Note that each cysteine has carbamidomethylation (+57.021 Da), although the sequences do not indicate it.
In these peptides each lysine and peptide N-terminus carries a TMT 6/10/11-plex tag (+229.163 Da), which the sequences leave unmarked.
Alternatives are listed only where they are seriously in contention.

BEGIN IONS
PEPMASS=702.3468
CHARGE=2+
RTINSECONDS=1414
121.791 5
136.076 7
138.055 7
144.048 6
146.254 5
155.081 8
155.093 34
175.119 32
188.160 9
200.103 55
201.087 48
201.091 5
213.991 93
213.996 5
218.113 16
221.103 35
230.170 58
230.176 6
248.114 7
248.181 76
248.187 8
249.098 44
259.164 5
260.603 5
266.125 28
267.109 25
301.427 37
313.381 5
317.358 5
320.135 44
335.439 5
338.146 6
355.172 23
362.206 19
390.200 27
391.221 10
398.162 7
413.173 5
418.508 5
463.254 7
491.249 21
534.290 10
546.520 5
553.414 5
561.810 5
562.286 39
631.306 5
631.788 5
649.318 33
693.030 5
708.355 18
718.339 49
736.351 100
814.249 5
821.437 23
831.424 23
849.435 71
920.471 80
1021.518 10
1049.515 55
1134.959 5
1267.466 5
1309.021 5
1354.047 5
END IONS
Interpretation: CTASSLAEHQA, 99%
Modified residues: only the fixed ones
Elemental formula: C54[13C]4H95N16[15N]O21S
Monoisotopic mass: 1402.6714 Da
Precursor mass error: +5.5 ppm
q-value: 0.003
Taxon: Mus musculus
Observed mass: 1402.679 Da
Cleavage: one end was not made by the enzyme
Residues whose order the peaks leave open: Q10-A11
Marked peaks: 200.103 y2-H2O | 201.087 y2-NH3 | 218.113 y2 | 230.170 tag ion | 249.098 EH-H2O internal | 266.125 HQ internal | 267.109 EH internal | 338.146 y3-NH3 | 355.172 y3 | 362.206 a1 | 390.200 b1 | 463.254 a2 | 491.249 b2 | 534.290 a3 | 562.286 b3 | 631.306 b4-H2O | 649.318 b4 | 708.355 a5 | 718.339 b5-H2O | 736.351 b5 | 821.437 a6 | 831.424 b6-H2O | 849.435 b6 | 920.471 b7 | 1021.518 a8 | 1049.515 b8

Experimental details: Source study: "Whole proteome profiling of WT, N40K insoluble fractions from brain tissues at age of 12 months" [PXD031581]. The material is from Mus musculus. Experimental condition: run type: fraction series; material: hippocampus; time: 12 months of age; extract: RIPA-insoluble fraction (8 M urea, 2% SDS); tmt mix: wild type and N40K transgenic; fraction: 25. The digesting enzyme was trypsin. Tandem mass spectra were obtained on Q Exactive HF by means of HCD fragmentation.